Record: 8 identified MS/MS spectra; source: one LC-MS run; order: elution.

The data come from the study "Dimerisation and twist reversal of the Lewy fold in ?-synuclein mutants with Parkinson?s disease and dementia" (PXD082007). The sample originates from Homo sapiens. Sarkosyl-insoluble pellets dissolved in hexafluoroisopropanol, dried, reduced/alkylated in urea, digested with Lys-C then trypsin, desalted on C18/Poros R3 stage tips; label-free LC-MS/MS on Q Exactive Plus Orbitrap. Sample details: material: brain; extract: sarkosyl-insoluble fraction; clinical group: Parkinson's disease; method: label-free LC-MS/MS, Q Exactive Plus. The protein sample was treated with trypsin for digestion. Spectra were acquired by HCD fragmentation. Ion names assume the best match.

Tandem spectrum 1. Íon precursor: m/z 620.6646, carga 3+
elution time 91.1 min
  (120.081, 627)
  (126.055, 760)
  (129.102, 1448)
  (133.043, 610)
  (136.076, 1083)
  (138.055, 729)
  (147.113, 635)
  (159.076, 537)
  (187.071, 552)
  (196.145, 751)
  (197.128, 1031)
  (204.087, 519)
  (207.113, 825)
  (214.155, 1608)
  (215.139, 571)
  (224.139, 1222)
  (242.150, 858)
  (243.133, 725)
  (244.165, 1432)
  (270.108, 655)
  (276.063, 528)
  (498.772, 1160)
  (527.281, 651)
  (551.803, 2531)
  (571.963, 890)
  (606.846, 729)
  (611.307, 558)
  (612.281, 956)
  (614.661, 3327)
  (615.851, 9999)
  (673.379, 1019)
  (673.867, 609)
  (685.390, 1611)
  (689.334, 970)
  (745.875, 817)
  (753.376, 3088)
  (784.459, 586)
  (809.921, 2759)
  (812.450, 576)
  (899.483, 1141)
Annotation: 129.102 y1-H2O, 133.043 C(cam) immonium, 136.076 Y immonium, 147.113 y1, 214.155 a2, 224.139 b2-H2O, 242.150 b2, 276.063 internal C(+57.02)D, 606.846 y10-H2O++, 612.281 b5-H2O, 614.661 precursor-H2O+++, 615.851 y10++, 753.376 y12++, 809.921 y13++
Peptide matches: {"QLIC(+57.02)DPSYIPDRVRK": "90%"}

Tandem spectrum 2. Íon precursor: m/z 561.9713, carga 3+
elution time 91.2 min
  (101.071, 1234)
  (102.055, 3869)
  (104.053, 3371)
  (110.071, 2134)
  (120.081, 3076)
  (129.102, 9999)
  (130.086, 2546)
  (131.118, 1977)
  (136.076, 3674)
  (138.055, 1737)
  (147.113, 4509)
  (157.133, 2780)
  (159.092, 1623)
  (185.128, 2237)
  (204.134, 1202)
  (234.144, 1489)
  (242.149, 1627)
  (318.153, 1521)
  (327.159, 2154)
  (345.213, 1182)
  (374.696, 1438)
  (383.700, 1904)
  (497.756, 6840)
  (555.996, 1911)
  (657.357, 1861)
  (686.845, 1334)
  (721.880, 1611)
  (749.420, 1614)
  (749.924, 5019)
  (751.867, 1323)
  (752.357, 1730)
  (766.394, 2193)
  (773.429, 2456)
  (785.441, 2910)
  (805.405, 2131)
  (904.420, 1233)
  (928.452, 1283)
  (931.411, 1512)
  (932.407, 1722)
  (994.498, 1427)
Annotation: 101.071 Q immonium, 102.055 E immonium, 129.102 y1-H2O, 130.086 y1-NH3, 147.113 y1, 242.149 b2, 657.357 y11++, 721.880 y12++, 773.429 y6
Peptide matches: {"LQEIENAINENRIK": "90%"}

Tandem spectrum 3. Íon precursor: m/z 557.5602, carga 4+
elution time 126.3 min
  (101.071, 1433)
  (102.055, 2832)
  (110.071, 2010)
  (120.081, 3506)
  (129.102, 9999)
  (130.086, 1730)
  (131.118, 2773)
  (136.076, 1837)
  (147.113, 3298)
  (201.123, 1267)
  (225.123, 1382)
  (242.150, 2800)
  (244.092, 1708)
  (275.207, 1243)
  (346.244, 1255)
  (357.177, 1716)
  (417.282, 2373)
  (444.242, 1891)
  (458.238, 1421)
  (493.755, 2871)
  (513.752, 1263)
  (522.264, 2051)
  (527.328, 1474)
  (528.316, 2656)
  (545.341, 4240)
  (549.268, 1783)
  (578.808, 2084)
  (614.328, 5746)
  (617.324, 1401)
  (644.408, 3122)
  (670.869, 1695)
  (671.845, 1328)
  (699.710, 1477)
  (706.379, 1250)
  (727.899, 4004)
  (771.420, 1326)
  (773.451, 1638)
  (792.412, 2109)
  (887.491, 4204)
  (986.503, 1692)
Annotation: 101.071 Q immonium, 102.055 E immonium, 110.071 H immonium, 129.102 y1-H2O, 130.086 y1-NH3, 147.113 y1, 225.123 b2-NH3, 242.150 b2, 244.092 internal QD, 275.207 y2, 346.244 y3, 357.177 b3, 417.282 y4, 493.755 b8++, 513.752 b9-NH3++, 522.264 b9++, 528.316 y5-NH3, 545.341 y5, 578.808 b10++, 614.328 b11++, 644.408 y6, 670.869 b12++, 773.451 y7, 792.412 b14++, 887.491 y8, 986.503 b8
Peptide matches: {"IQDLEHHLGLALNEVQAAKK": "99%"}

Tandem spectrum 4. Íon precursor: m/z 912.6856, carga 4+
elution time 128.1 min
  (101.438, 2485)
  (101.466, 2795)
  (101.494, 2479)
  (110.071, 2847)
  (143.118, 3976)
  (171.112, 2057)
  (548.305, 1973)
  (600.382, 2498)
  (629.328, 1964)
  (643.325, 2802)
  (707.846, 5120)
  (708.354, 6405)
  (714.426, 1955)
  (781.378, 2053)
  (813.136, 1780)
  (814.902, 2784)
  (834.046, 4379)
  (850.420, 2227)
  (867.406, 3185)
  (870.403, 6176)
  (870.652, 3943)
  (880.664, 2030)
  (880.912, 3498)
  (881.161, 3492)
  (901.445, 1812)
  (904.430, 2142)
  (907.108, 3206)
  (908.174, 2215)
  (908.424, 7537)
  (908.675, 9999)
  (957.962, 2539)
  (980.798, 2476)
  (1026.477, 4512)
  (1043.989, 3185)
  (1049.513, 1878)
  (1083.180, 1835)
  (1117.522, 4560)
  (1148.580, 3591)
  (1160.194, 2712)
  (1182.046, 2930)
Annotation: 110.071 H immonium, 143.118 a2, 171.112 b2, 548.305 y9++, 600.382 y5, 643.325 b12++, 707.846 b13++, 708.354 b13++ isotope, 714.426 y6, 781.378 b14++, 814.902 y15++, 834.046 y23+++, 850.420 y16++, 867.406 b16++, 908.174 precursor-H2O++++, 908.424 precursor-NH3++++, 908.675 precursor-NH3++++ isotope, 957.962 y18++, 980.798 y27+++, 1026.477 y28+++, 1043.989 y20++, 1049.513 b10, 1083.180 y30+++, 1117.522 y21++, 1148.580 b11, 1182.046 y22++
Peptide matches: {"GLTEGLHGFHVHEFGDNTAGC(+57.02)TSAGPHFNPLSRK": "90%"}

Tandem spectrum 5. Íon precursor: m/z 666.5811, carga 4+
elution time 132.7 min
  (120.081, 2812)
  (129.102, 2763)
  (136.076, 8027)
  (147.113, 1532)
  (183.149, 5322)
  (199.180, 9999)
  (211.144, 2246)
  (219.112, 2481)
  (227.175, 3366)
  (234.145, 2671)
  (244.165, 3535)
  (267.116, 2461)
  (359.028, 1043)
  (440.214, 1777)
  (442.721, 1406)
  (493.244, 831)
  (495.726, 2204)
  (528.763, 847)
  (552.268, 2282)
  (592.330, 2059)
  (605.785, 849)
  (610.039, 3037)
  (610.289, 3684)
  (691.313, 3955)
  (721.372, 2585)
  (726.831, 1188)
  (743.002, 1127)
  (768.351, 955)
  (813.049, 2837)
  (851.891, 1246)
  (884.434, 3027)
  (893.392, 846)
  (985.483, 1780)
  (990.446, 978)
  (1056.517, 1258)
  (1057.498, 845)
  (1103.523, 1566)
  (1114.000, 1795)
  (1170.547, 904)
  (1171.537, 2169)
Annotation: 129.102 y1-H2O, 136.076 Y immonium, 147.113 y1, 183.149 internal LP-CO, 199.180 a2, 211.144 internal LP, 227.175 b2, 234.145 y2, 440.214 internal PLND, 442.721 y7++, 493.244 y8++, 528.763 y9++, 592.330 y5, 610.039 y20++++, 610.289 y20++++ isotope, 721.372 y6, 743.002 y18+++, 813.049 y20+++, 884.434 y7, 985.483 y8, 1056.517 y9, 1114.000 y18++, 1170.547 y19++, 1171.537 y10
Peptide matches: {"LLPLNDC(+57.02)RYALYDATYETKESK": "99%"}

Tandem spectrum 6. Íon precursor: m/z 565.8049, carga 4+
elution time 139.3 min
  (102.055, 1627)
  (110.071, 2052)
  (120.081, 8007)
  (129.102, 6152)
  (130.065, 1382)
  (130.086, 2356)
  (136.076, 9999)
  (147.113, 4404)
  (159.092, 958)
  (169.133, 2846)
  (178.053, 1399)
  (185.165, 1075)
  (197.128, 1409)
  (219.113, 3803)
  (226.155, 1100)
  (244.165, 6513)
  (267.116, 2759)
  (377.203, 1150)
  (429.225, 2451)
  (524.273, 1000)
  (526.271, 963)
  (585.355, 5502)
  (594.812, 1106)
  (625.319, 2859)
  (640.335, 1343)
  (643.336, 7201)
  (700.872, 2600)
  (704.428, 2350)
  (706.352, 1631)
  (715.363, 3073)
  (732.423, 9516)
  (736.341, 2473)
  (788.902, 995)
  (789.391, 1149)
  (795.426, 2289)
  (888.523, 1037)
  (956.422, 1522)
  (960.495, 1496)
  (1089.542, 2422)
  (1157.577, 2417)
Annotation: 102.055 E immonium, 120.081 F immonium, 129.102 y1-H2O, 130.086 y1-NH3, 147.113 y1, 169.133 internal PV-CO, 197.128 internal PV, 219.113 internal AF, 429.225 y11+++, 585.355 b5, 594.812 y10++, 643.336 y11++, 704.428 a6, 706.352 y13-H2O++, 715.363 y13++, 732.423 b6, 960.495 y8, 1089.542 y9
Peptide matches: {"MRIIAFVGSPVEDNEKDLVK": "90%"}

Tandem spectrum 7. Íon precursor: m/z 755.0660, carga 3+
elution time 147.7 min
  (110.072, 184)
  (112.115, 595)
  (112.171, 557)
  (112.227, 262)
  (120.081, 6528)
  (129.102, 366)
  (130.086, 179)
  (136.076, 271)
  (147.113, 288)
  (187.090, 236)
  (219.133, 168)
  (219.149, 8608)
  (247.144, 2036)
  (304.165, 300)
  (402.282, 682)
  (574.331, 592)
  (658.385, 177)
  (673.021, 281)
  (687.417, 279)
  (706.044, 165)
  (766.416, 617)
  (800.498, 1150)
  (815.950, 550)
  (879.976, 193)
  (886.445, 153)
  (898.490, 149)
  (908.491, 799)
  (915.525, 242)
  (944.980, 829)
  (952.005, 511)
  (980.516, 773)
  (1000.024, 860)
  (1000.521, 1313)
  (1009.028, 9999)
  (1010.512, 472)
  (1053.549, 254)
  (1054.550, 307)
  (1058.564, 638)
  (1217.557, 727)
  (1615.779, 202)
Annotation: 120.081 F immonium, 129.102 y1-H2O, 130.086 y1-NH3, 147.113 y1, 219.149 a2, 247.144 b2, 304.165 b3, 402.282 y3, 574.331 y5, 658.385 y11++, 673.021 y19+++, 687.417 y6, 706.044 y20+++, 766.416 y13++, 800.498 y7, 815.950 y14++, 879.976 y15++, 908.491 y16++, 915.525 y8, 952.005 y17++, 980.516 y18++, 1000.024 y19-H2O++, 1000.521 y19-H2O++ isotope, 1009.028 y19++, 1058.564 y20++
Peptide matches: {"FVGGSGQVSERIMDLLGDRVK": "99%"}

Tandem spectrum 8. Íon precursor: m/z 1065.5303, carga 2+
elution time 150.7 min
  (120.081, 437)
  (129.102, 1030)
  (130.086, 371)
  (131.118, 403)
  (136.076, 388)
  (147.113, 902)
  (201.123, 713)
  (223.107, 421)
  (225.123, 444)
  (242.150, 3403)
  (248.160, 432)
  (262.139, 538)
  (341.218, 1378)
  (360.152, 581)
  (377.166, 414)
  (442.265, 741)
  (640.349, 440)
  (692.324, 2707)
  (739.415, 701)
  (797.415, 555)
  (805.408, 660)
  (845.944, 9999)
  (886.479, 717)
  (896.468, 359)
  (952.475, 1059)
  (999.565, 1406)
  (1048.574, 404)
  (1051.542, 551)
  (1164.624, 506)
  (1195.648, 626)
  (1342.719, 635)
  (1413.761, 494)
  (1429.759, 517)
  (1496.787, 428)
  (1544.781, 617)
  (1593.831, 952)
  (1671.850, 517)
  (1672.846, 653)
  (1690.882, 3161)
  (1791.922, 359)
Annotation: 120.081 F immonium, 129.102 y1-H2O, 130.086 y1-NH3, 147.113 y1, 248.160 y2, 360.152 b4, 1048.574 y9, 1195.648 y10, 1342.719 y11, 1413.761 y12, 1671.850 y14, 1672.846 y14 isotope
Peptide matches: {"SSANVEEAFFTLARDIMTK": "90%"}